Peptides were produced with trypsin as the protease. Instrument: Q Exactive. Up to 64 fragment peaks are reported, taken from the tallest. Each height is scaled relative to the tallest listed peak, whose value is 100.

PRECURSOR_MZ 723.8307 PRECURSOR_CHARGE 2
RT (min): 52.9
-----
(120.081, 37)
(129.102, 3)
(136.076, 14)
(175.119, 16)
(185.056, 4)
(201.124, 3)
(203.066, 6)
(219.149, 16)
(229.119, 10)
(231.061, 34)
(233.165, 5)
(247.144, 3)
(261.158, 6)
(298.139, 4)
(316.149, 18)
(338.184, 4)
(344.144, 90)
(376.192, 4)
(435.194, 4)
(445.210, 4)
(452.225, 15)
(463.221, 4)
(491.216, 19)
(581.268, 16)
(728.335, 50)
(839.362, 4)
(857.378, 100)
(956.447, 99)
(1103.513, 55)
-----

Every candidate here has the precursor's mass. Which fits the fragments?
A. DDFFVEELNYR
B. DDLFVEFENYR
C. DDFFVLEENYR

B: DDLFVEFENYR. Ion types: b and y; matched: 4 for A, 11 for B and 5 for C.

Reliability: almost certain
Interpreted peaks: 120.081 is Imm-F, 136.076 is Imm-Y, 175.119 is y1, 201.124 is int(DL-CO), 203.066 is a2, 219.149 is int(FV-CO), 229.119 is int(DL), 231.061 is b2, 233.165 is int(LF-CO), 247.144 is int(FV), 261.158 is int(LF), 316.149 is a3, 338.184 is y2, 344.144 is b3, 435.194 is y3-NH3, 452.225 is y3, 463.221 is a4, 491.216 is b4, 581.268 is y4, 728.335 is y5, 839.362 is y6-H2O, 857.378 is y6, 956.447 is y7, 1103.513 is y8